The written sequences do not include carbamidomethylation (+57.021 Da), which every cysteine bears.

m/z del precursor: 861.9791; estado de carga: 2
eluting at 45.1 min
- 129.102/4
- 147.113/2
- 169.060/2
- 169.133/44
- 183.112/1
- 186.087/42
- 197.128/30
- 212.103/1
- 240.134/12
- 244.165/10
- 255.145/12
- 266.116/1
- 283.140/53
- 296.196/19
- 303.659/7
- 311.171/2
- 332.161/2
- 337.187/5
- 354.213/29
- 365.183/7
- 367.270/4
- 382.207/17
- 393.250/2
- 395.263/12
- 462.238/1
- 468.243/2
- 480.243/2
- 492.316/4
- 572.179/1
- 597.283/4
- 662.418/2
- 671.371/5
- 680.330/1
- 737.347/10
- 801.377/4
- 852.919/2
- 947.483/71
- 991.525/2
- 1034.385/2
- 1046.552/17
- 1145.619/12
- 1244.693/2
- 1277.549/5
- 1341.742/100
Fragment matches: 147.113 = y1 +K, 480.243 = y4 +EGF, 680.330 = y6 +AE, 737.347 = y7 +G, 947.483 = y9 +PI, 1046.552 = y10 +V, 1145.619 = y11 +V, 1244.693 = y12 +V, 1341.742 = y13 +P, 671.371 = y13++, 186.087 = b2 +AN, 283.140 = b3 +P, 382.207 = b4 +V, 129.102 = y1-H2O, 169.060 = b2-NH3, 266.116 = b3-NH3, 365.183 = b4-NH3, 462.238 = b5-NH3, 255.145 = a3, 354.213 = a4, 169.133 = internal PV-CO, 197.128 = internal PV, 212.103 = internal NP, 296.196 = internal VPV, 311.171 = internal NPV, 393.250 = internal PVPV, 395.263 = internal VPVV, 468.243 = internal PIGAE, 492.316 = internal PVPVV
First choice: ANPVPVVVPIGAEEGFK (prob. 0.99)
Molecular formula: C80H127N19O23 | Calculated mass: 1721.9352 Da | Precursor mass error: +4.9 ppm | Bonds covered: 11 of 16 | Source protein: Elongation factor G (fusA, A0A0J5VT33) | Neutral mass: 1721.944 Da

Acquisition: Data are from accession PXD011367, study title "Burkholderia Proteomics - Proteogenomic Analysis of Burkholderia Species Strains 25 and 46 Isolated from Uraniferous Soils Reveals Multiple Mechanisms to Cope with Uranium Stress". Taxon: Burkholderia sp. H5.7(2011). The sample: strain: SRS-46; genome: SAMN08567954; material: cells; treatment: uranyl nitrate; dose: 1000 µM uranium; time: 1 day; medium: 4 M medium with 0.04% yeast extract. The proteins had been digested by trypsin. Source instrument: Q Exactive.